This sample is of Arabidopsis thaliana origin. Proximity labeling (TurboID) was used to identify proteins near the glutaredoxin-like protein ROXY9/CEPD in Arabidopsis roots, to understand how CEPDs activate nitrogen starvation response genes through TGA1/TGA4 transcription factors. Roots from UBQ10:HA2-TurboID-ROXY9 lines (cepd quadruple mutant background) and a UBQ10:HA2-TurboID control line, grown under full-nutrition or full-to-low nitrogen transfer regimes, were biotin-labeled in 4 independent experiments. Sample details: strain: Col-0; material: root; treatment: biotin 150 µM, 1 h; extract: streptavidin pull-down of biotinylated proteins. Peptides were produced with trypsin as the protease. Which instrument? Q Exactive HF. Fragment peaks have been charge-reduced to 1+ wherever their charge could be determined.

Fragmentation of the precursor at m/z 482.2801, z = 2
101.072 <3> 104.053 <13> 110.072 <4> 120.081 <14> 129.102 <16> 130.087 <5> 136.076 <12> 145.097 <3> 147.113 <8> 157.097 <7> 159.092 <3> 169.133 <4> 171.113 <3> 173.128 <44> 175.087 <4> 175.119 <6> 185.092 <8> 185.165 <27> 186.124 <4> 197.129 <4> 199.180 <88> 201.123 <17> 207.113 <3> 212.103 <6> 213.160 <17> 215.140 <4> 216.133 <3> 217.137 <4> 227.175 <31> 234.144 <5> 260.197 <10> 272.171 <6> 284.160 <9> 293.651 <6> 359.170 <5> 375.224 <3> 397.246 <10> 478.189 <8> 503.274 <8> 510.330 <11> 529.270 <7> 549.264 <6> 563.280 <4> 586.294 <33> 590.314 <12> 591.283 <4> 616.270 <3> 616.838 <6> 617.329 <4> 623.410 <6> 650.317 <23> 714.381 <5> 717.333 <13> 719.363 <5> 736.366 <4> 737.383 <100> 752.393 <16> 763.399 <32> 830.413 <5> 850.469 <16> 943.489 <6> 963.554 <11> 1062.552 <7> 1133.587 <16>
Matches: {"IIFSQDLK": "99%"}
Modified residues: none
Molecular formula: C45H74N10O13
Error: +2.0 ppm
Intensity explained: 40%
Cleavages seen: 6 of 7
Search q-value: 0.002
Residues the ladder does not order: S4-Q5
Peak assignments: immonium Q at 101.072, immonium F at 120.081, y1-H2O at 129.102, y1-NH3 at 130.087, y1 at 147.113, a2 at 199.180, b2 at 227.175, y2 at 260.197, y3 at 375.224, y5 at 590.314, y6 at 737.383, y7 at 850.469, precursor at 963.554